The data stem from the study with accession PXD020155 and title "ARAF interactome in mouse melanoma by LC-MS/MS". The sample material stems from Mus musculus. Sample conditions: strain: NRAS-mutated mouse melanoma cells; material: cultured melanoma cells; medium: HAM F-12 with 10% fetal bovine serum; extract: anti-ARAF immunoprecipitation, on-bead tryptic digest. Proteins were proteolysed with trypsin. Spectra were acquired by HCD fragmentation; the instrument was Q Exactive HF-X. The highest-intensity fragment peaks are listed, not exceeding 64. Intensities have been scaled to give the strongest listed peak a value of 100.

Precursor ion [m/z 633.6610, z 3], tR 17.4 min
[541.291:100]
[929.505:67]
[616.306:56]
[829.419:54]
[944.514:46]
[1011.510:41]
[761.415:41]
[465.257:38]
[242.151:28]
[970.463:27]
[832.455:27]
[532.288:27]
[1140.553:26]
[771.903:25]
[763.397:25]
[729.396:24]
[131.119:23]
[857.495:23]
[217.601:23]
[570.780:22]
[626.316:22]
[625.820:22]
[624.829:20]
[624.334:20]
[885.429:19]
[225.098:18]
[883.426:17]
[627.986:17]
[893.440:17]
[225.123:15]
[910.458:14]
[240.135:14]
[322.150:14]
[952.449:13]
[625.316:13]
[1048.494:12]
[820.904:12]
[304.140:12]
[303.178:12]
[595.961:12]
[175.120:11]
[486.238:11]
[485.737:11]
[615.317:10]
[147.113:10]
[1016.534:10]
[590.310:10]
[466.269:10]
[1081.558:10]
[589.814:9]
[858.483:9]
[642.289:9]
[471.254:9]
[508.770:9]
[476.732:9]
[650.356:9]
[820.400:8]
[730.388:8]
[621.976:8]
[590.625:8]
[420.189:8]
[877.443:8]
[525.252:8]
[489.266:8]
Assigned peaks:
* 147.113 = y1 +K
* 489.266 = y4 +ENV
* 761.415 = y7 +GSK
* 832.455 = y8 +A
* 929.505 = y9 +P
* 465.257 = y9 2+
* 1016.534 = y10 +S
* 508.770 = y10 2+
* 771.903 = y14 2+
* 829.419 = y15 2+ +D
* 893.440 = y16 2+ +Q
* 595.961 = y16 3+
* 242.151 = b2 +LQ
* 883.426 = b7
* 970.463 = b8 +S
* 485.737 = b8 2+
* 471.254 = y4-H2O
* 763.397 = y14-NH3 2+
* 820.400 = y15-H2O 2+
* 820.904 = y15-NH3 2+
* 225.123 = b2-NH3
* 952.449 = b8-H2O
* 476.732 = b8-H2O 2+
* 525.252 = b9-H2O 2+
* 627.986 = p-NH3 3+
* 486.238 = int(RQNS)
Likeliest peptide: LQDQRQNSPAGSKENVK - 99%
Molecular formula: C77H131N27O29 | Calculated monoisotopic mass: 1897.9606 Da | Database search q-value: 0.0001 | Source protein: Ataxin-2 (Atxn2, O70305) | Residues: 720-736 | Taxon: Mus musculus | Precursor neutral mass: 1897.961 Da